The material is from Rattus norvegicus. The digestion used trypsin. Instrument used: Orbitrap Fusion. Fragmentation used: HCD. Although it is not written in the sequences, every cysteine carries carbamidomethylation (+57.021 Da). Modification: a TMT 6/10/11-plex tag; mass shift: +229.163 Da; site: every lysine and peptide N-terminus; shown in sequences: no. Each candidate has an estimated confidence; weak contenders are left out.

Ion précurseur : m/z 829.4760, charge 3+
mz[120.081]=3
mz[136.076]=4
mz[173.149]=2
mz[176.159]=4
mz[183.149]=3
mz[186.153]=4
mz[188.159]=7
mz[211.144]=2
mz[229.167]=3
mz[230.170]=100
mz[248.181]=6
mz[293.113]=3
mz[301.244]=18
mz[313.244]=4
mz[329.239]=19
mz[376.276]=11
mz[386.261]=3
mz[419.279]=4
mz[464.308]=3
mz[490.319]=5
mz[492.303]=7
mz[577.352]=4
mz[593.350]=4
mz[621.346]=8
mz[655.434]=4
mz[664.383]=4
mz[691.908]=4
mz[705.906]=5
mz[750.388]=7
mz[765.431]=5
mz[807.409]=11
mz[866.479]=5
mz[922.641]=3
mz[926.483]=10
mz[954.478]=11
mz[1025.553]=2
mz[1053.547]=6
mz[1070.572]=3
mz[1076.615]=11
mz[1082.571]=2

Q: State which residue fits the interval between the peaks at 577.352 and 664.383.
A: Difference 87.031, in line with serine (S) (residue mass 87.032).

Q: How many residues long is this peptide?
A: 16 amino acid residues.

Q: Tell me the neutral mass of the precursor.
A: Taking the proton mass 1.00728 off the m/z and then multiplying by 3 gives 2485.406 Da.

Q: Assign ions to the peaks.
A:
| m/z | ion |
|---|---|
| 376.28 | y1 +K |
| 490.32 | y2 +N |
| 577.35 | y3 +S |
| 664.38 | y4 +S |
| 765.43 | y5 +T |
| 866.48 | y6 +T |
| 1076.62 | y8 +PL |
| 329.24 | b1 +V |
| 492.30 | b2 +Y |
| 621.35 | b3 +E |
| 750.39 | b4 +E |
| 807.41 | b5 +G |
| 954.48 | b6 +F |
| 1053.55 | b7 +V |
| 705.91 | b8++ +K |
| 301.24 | a1 |
| 464.31 | a2 |
| 593.35 | a3 |
| 926.48 | a6 |
| 1025.55 | a7 |
| 183.15 | internal PL-CO |
| 211.14 | internal PL |
| 293.11 | internal YE |
| 120.08 | Imm-F |
| 136.08 | Imm-Y |
| 230.17 | intact tag |

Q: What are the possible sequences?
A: VYEEGFVKPLTTSSNK (99%)